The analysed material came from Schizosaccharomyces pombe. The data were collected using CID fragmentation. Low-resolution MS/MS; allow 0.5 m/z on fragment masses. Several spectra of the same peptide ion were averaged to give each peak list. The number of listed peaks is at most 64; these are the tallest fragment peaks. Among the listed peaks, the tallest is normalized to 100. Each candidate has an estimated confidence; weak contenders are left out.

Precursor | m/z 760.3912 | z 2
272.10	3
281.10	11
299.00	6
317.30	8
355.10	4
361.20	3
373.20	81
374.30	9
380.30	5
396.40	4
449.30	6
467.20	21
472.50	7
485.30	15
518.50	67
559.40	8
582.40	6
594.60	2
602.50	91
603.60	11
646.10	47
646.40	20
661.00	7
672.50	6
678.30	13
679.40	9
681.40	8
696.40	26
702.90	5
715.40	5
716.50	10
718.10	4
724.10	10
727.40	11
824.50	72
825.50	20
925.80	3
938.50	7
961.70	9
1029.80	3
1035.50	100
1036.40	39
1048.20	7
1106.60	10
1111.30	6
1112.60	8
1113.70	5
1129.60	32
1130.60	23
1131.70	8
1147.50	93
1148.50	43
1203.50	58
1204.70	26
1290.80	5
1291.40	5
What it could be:
1. SAASPAPNPPASVPEK, probability 0.99
Mods: none
Theoretical neutral mass: 1518.7678 Da
Matched intensity: 84%
Backbone bonds with an ion: 10 of 15
Source protein: UV excision repair protein rhp23 (rhp23, O74803)
Residues: 84-99
Taxon: Schizosaccharomyces pombe
Order not shown by the fragments: S1-A2, P10-A11, S12-V13, P14-K16
Peak labels:
b4-H2O: 299.00
b4: 317.30
y3-H2O: 355.10
y3: 373.20
y3 13C: 374.30
b6-H2O: 467.20
b6: 485.30
y10++: 518.50
y5: 559.40
b7: 582.40
y12++: 602.50
y13++: 646.10
y14-H2O++: 672.50
b8-H2O: 678.30
y14++: 681.40
b8: 696.40
y7: 727.40
y8: 824.50
y8 13C: 825.50
y9: 938.50
y10: 1035.50
y10 13C: 1036.40
y11: 1106.60
b13-H2O: 1129.60
b13-H2O 13C: 1130.60
b13: 1147.50
b13 13C: 1148.50
y12: 1203.50
y12 13C: 1204.70
y13: 1290.80